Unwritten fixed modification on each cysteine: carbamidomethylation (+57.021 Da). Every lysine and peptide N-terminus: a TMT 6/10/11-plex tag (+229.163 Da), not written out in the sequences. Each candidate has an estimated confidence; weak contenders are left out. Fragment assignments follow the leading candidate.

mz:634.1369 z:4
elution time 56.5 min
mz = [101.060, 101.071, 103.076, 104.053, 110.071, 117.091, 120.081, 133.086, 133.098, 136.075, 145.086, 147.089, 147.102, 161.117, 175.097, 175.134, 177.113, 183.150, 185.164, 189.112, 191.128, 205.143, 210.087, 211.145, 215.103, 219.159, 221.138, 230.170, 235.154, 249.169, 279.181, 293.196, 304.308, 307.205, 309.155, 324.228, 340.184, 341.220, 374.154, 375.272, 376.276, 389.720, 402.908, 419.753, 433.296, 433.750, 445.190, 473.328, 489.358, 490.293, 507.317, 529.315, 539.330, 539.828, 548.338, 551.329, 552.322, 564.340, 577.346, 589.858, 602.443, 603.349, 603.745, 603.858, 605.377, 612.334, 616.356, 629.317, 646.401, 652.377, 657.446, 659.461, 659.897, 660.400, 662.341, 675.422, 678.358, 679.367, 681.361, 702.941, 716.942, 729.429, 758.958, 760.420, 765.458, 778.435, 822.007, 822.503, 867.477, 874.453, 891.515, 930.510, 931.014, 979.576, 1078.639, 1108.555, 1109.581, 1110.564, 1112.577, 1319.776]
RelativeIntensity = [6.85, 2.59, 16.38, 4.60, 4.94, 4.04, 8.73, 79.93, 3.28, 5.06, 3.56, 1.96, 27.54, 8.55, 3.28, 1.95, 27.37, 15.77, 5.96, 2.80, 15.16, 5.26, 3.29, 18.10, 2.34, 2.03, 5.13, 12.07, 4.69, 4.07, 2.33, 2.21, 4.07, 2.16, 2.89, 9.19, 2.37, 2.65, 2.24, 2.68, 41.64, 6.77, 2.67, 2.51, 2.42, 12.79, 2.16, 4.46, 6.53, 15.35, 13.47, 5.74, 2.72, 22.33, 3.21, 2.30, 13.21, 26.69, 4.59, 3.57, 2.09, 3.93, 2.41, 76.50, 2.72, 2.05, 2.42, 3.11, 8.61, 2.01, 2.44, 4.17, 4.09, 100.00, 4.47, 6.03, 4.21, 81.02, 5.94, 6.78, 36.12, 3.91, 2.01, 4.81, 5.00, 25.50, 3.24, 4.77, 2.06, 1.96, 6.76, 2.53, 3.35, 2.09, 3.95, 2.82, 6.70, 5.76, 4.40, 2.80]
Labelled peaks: {"y1": 376.276, "y2": 507.317, "y3": 564.340, "y4": 679.367, "y4^2": 340.184, "y5": 778.435, "y5^2": 389.720, "y6": 891.515, "y8^2": 551.329, "b5": 729.429, "b6^2": 433.750, "b7": 979.576, "b7^2": 490.293, "b8": 1078.639, "b8^2": 539.828, "b9^2": 603.858, "b10": 1319.776, "b10^2": 660.400, "b11^2": 716.942, "b12^2": 765.458, "b13^2": 822.007, "y4-17": 662.341, "internal IP-28": 183.150, "internal IP": 211.145, "internal VN[Deamidated]": 215.103, "internal LIP": 324.228, "internal LVQ": 341.220, "imm(Q)": 101.071, "imm(M)": 104.053, "imm(H)": 110.071, "cleaved tag": 230.170, "b13^2 isotope": 822.503}
Call: EVLASHLVQLIPILVN[Deamidated]GMK (prob. 98%)
Modified residues: deamidation on N16
Elemental formula: C111[13C]8H203N25[15N]2O30S
Calculated mass: 2532.5119 Da
Mass error: +2.6 ppm
Bonds covered: 14 of 18
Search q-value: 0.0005
Species: Rattus norvegicus

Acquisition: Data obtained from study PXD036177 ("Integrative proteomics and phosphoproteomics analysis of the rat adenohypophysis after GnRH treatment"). Sample source (organism): Rattus norvegicus. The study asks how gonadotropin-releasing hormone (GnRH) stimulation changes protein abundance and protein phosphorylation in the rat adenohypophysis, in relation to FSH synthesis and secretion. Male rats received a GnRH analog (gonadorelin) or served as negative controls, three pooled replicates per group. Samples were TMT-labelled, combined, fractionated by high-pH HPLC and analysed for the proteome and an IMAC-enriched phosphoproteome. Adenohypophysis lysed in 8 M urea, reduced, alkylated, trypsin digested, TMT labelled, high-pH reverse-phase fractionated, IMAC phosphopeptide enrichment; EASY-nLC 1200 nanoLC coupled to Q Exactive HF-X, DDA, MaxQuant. Sample conditions: material: adenohypophysis; multiplexed conditions: negative control and GnRH (gonadorelin) treated. enzyme=trypsin. The spectra were recorded with HCD fragmentation.